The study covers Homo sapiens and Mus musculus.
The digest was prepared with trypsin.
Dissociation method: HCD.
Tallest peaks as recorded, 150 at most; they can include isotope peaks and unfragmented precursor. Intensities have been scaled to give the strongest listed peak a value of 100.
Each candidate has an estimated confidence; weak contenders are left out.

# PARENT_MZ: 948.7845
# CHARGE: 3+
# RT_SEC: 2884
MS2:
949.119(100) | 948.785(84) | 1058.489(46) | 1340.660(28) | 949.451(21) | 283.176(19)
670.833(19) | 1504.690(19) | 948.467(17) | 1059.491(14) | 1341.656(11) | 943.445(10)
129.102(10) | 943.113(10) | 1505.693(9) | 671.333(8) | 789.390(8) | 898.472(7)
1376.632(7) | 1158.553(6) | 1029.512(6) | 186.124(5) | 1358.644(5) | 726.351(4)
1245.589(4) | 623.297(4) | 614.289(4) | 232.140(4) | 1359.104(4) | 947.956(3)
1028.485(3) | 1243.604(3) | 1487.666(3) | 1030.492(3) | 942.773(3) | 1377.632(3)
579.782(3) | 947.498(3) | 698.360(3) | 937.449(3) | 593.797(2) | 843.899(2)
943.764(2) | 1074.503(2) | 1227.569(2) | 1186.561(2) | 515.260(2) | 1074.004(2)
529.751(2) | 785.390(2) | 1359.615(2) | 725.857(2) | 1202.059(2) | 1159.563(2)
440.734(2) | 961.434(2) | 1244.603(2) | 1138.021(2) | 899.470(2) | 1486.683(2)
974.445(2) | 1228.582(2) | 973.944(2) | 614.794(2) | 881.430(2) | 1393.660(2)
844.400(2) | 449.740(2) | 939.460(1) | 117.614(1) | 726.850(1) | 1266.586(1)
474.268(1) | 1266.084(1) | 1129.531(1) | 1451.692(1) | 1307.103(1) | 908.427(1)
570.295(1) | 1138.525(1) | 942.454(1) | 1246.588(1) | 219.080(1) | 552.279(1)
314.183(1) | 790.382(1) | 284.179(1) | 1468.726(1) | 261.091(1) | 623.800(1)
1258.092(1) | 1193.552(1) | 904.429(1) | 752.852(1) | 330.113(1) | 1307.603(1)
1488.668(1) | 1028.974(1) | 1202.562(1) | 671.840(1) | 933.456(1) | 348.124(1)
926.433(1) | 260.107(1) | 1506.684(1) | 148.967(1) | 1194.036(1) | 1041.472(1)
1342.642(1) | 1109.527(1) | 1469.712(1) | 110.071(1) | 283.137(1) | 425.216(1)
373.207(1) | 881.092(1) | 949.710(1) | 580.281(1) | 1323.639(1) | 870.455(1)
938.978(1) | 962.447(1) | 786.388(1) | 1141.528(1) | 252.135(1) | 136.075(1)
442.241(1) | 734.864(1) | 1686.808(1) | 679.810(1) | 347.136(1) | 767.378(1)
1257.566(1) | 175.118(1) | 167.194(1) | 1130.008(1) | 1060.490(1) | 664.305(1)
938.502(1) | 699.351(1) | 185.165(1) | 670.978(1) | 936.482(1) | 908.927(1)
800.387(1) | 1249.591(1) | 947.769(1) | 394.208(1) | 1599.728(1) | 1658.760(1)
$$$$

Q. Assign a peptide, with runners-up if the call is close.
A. KGQQQQSLMESMQPGKPGDWELEGR
Confidence: 99%

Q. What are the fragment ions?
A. 175.118 (y1); 186.124 (b2); 219.080 (int(SM)); 232.140 (y2); 260.107 (int(MQ)); 261.091 (int(ME)); 283.176 (int(PGK)); 284.179 (int(PGK) M+1); 314.183 (b3); 330.113 (int(MES-H2O)); 347.136 (int(SMQ)); 348.124 (int(MES)); 425.216 (b4-NH3); 440.734 (b8-H2O++); 442.241 (b4); 449.740 (b8++); 474.268 (y4); 515.260 (b9++); 529.751 (y9++); 552.279 (int(PGKPGD)); 570.295 (b5); 579.782 (b10++); 580.281 (b10++ M+1); 593.797 (y10++); 614.289 (b11-H2O++); 614.794 (b11-H2O++ M+1); 623.297 (b11++); 623.800 (b11++ M+1); 670.833 (y12++); 671.333 (y12++ M+1); 671.840 (y12++ M+2); 679.810 (b12-H2O++); 698.360 (b6); 725.857 (y13-H2O++); 726.351 (y13-NH3++); 726.850 (y13-NH3++ M+1); 734.864 (y13++); 752.852 (b13++); 767.378 (b7-H2O); 785.390 (b7); 786.388 (b7 M+1); 789.390 (y6); 800.387 (y14++); 843.899 (y15++); 844.400 (y15++ M+1); 898.472 (b8); 899.470 (b8 M+1); 904.429 (y7); 908.427 (y16++); 908.927 (y16++ M+1); 933.456 (b17-H2O++); 942.454 (b17++); 942.773 (p-H2O+++); 943.113 (p-NH3+++); 943.445 (p-NH3+++ M+1); 948.785 (p+++); 949.119 (p+++ M+1); 949.451 (p+++ M+2); 961.434 (y8); 973.944 (y17++); 974.445 (y17++ M+1); 1028.485 (b19++); 1029.512 (b9); 1030.492 (y18++); 1041.472 (y9-NH3); 1058.489 (y9); 1059.491 (y9 M+1); 1060.490 (y9 M+2); 1074.004 (y19++); 1074.503 (y19++ M+1); 1129.531 (y20-NH3++); 1138.021 (y20++); 1138.525 (y20++ M+1); 1141.528 (b10-NH3); 1158.553 (b10); 1159.563 (b10 M+1); 1193.552 (y21-NH3++); 1202.059 (y21++); 1202.562 (y21++ M+1); 1227.569 (b11-H2O); 1228.582 (b11-H2O M+1); 1243.604 (y11); 1244.603 (y11 M+1); 1245.589 (b11); 1246.588 (b11 M+1); 1257.566 (y22-NH3++); 1266.084 (y22++); 1266.586 (y22++ M+1); 1307.103 (b23++); 1307.603 (b23++ M+1); 1323.639 (y12-NH3); 1340.660 (y12); 1341.656 (y12 M+1); 1358.644 (y24++); 1376.632 (b12); 1377.632 (b12 M+1); 1451.692 (y13-NH3); 1468.726 (y13); 1486.683 (b13-H2O); 1487.666 (b13-NH3); 1488.668 (b13-NH3 M+1); 1504.690 (b13); 1505.693 (b13 M+1); 1506.684 (b13 M+2); 1658.760 (b15); 1686.808 (y15)